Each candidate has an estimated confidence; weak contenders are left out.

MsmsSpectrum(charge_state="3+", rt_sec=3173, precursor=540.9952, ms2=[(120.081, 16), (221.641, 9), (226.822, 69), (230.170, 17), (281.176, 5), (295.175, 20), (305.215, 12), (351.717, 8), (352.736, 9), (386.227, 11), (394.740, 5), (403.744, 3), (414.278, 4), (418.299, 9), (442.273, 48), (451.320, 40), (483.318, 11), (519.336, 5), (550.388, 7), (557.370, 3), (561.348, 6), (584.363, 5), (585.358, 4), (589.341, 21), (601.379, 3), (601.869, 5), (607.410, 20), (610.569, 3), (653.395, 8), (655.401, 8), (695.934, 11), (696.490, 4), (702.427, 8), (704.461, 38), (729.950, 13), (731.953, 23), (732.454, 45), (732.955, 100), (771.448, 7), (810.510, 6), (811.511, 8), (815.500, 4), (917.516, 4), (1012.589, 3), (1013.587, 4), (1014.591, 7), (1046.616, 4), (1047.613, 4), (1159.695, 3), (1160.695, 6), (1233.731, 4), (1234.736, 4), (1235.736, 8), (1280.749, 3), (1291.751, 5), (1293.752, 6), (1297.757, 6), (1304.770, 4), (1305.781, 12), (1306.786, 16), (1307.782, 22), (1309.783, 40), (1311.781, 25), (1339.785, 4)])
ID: (tmtpro)-HFLSQPGVK(tmtpro) (confident)
PTMs: a TMTpro tag on the N-terminus and a TMTpro tag on K9 | Elemental formula: C63[13C]14H123N15[15N]4O18 | Theoretical neutral mass: 1619.9645 Da | Precursor mass error: -0.4 ppm | Intensity explained: 34% | Backbone bonds with an ion: 7 of 8 | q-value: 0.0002 | From protein: Cell shape-determining protein MreB (mreB, Q6MMA0) | Protein's organism: Bdellovibrio bacteriovorus
Fragment annotation:
120.081,imm. F
221.641,b1²⁺
295.175,b2²⁺
305.215,intact tag
351.717,b3²⁺
352.736,y4²⁺
386.227,b4-H2O²⁺
414.278,a1
442.273,b1
451.320,y1
550.388,y2
561.348,a2
589.341,b2
607.410,y3
702.427,b3
704.461,y4
771.448,b4-H2O
815.500,y5-NH3
917.516,b5

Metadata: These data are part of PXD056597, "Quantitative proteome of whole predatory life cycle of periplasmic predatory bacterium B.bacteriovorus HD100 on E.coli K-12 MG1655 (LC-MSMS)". The sample material stems from Bdellovibrio bacteriovorus HD100. Conditions of this sample: strain: HD100 and K-12 MG1655; material: cell pellet; genotype: wild type; medium: Ca/HEPES buffer. Proteolysis: trypsin. Data acquired on Orbitrap Fusion Lumos.